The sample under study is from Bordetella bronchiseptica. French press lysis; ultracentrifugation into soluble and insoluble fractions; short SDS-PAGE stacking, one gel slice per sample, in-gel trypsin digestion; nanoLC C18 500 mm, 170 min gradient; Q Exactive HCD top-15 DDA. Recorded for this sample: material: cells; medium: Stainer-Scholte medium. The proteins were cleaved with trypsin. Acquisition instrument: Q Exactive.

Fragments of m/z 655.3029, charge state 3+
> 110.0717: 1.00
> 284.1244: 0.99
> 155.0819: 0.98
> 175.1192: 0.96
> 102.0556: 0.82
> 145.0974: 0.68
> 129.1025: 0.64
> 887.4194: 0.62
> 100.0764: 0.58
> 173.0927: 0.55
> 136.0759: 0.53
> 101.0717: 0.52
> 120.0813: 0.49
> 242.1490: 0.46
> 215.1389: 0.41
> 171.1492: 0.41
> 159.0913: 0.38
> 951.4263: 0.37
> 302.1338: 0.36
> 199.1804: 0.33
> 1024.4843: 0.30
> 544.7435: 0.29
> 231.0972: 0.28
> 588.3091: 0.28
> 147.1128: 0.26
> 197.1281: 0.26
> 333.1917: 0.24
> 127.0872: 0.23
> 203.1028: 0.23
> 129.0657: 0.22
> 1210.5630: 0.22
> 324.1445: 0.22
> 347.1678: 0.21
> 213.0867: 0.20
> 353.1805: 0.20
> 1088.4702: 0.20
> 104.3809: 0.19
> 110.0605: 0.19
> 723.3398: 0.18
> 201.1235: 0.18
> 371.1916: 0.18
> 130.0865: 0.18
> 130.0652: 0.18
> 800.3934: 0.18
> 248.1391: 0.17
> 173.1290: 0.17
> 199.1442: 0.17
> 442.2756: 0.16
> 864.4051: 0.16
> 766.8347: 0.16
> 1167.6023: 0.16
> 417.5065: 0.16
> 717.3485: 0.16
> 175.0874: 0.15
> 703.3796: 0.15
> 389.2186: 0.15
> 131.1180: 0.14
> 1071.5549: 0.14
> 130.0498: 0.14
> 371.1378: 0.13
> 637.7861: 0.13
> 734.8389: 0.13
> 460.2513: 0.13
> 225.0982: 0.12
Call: ATEIQFWHSM[Oxidation]EGALGDR
Confidence: 99%
Modified residues: oxidation on M10
Calculated monoisotopic mass: 1962.8894 Da
Error: -1.3 ppm
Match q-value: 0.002
Organism: Bordetella bronchiseptica
Measured neutral mass: 1962.887 Da
Residues whose order the peaks leave open: A1-T2, I4-F6, G12-A13, G15-D16
Peak labels: 101.0717 Q immonium, 102.0556 E immonium, 110.0717 H immonium, 120.0813 F immonium, 129.0657 internal GA, 145.0974 a2, 155.0819 b2-H2O, 159.0913 W immonium, 173.0927 b2, 175.1192 y1, 203.1028 internal TE-CO, 213.0867 internal TE-H2O, 225.0982 internal HS, 231.0972 internal TE, 242.1490 internal IQ, 284.1244 b3-H2O, 302.1338 b3, 324.1445 internal WH, 347.1678 y3, 353.1805 internal EIQ-H2O, 371.1916 internal EIQ, 389.2186 internal IQF, 460.2513 y4, 544.7435 y10²⁺, 588.3091 y6, 637.7861 y11²⁺, 717.3485 y7, 766.8347 y13-NH3²⁺, 800.3934 y8-CH4SO, 864.4051 y8, 887.4194 y15-H2O²⁺, 951.4263 y9, 1024.4843 y10-CH4SO, 1088.4702 y10, 1210.5630 y11-CH4SO